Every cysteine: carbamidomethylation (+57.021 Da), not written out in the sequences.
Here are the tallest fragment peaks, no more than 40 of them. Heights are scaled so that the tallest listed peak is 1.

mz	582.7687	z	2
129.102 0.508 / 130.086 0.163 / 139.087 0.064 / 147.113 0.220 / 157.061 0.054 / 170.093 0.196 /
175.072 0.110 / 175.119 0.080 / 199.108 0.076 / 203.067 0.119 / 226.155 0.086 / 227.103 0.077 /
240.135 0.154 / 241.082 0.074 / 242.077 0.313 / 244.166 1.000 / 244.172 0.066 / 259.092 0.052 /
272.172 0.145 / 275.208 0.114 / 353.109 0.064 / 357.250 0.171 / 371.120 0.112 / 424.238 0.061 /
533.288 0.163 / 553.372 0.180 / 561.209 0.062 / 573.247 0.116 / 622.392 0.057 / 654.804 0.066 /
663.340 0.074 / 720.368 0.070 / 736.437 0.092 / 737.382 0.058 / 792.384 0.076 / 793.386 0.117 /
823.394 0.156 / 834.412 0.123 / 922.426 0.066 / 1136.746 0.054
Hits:
#1 SDQNS(+79.97)PVLPK - 99%
Mods: phosphorylation on S5; Elemental formula: C46H78N13O20P; Matched intensity: 54%; Bonds covered: 7 of 9; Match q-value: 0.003; Species: Mus musculus; Residues the ladder does not order: S1-D2, P6-V7
Fragment assignments:
y1-18 129.102
y1-17 130.086
y1 147.113
a2 175.072
b2 203.067
y2-18 226.155
y2 244.166
y3 357.250
y5 553.372
y6-98 622.392
y6 720.368
y7-98 736.437
b8-98 823.394
y7 834.412

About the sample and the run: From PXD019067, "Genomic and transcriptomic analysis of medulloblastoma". The sample was taken from Mus musculus. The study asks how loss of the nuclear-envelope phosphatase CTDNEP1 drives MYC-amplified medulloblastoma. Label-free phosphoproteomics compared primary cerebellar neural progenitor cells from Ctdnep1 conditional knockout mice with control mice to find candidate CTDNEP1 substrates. Recorded for this sample: material: cerebellar neural progenitor cells (primary culture); extract: phosphopeptides. Proteins were digested with trypsin. Which instrument? LTQ Orbitrap Elite.